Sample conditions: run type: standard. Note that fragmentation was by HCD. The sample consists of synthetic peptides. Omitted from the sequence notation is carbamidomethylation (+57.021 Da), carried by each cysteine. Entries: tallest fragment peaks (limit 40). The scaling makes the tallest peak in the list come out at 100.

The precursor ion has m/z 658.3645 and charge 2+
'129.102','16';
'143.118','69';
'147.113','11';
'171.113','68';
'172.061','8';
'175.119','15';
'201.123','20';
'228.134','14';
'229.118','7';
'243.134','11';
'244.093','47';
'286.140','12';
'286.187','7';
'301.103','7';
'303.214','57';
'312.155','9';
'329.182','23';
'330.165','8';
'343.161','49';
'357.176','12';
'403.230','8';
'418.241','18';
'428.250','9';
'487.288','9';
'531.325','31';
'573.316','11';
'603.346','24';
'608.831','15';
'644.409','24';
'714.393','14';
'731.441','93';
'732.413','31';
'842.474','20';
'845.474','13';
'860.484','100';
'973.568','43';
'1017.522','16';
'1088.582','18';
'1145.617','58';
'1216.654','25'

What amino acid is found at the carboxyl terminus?
The residue is lysine (K).

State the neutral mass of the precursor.
Computed: 1314.714 Da. Method: (m/z − 1.00728) × 2.

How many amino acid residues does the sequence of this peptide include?
Residues: 12.

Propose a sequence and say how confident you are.
VAGDIESLLDRK
Assignment confidence: 99%
Next best: none

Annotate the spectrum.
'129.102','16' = y1-H2O;
'143.118','69' = a2;
'147.113','11' = y1;
'171.113','68' = b2;
'172.061','8' = ?;
'175.119','15' = ?;
'201.123','20' = SL internal;
'228.134','14' = b3;
'229.118','7' = DI internal;
'243.134','11' = IE internal;
'244.093','47' = AGD internal;
'286.140','12' = GDI internal;
'286.187','7' = y2-NH3;
'301.103','7' = ?;
'303.214','57' = y2;
'312.155','9' = IES-H2O internal;
'329.182','23' = ?;
'330.165','8' = IES internal;
'343.161','49' = b4;
'357.176','12' = AGDI internal;
'403.230','8' = ?;
'418.241','18' = y3;
'428.250','9' = ?;
'487.288','9' = y8^2;
'531.325','31' = y4;
'573.316','11' = y10^2;
'603.346','24' = ?;
'608.831','15' = y11^2;
'644.409','24' = y5;
'714.393','14' = ?;
'731.441','93' = y6;
'732.413','31' = ?;
'842.474','20' = y7-H2O;
'845.474','13' = ?;
'860.484','100' = y7;
'973.568','43' = y8;
'1017.522','16' = ?;
'1088.582','18' = ?;
'1145.617','58' = y10;
'1216.654','25' = y11

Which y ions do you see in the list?
y1, y2, y3, y4, y5, y6, y7, y8, y10 and y11.

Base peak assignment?
The ion observed at m/z 860.484 is y7. It represents the last 7 residues (ESLLDRK), charge 1+.